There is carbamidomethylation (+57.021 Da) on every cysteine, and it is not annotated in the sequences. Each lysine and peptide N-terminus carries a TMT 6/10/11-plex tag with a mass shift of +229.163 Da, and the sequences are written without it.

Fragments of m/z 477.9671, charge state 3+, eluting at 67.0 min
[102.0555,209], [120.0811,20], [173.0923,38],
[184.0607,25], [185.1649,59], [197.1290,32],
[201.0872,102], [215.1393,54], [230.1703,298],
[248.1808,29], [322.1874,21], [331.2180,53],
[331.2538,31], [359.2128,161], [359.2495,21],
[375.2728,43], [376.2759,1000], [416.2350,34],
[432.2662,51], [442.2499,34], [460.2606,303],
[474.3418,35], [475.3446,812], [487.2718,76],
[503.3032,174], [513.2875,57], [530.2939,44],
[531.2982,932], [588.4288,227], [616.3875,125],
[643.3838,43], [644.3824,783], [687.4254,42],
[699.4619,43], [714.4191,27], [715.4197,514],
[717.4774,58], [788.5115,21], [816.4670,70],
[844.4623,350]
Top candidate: AETLAEVIK, tentative or AETLAVEIK, doubtful
Neutral mass: 1430.879 Da
Assignments, assuming the first: {"376.28": "y1", "588.43": "y3", "717.48": "y4", "788.51": "y5", "531.30": "b3", "644.38": "b4", "715.42": "b5", "844.46": "b6", "359.25": "y1-NH3", "699.46": "y4-H2O", "513.29": "b3-H2O", "503.30": "a3", "616.39": "a4", "687.43": "a5", "816.47": "a6", "173.09": "int AE-CO", "197.13": "int TL-H2O", "201.09": "int AE", "215.14": "int TL", "102.06": "immonium E", "230.17": "intact tag"}

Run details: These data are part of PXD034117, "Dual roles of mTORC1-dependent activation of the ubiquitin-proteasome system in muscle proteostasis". The analysed material came from Mus musculus. Sample details: material: skeletal muscle. Protease used: trypsin. Instrument: Q Exactive HF.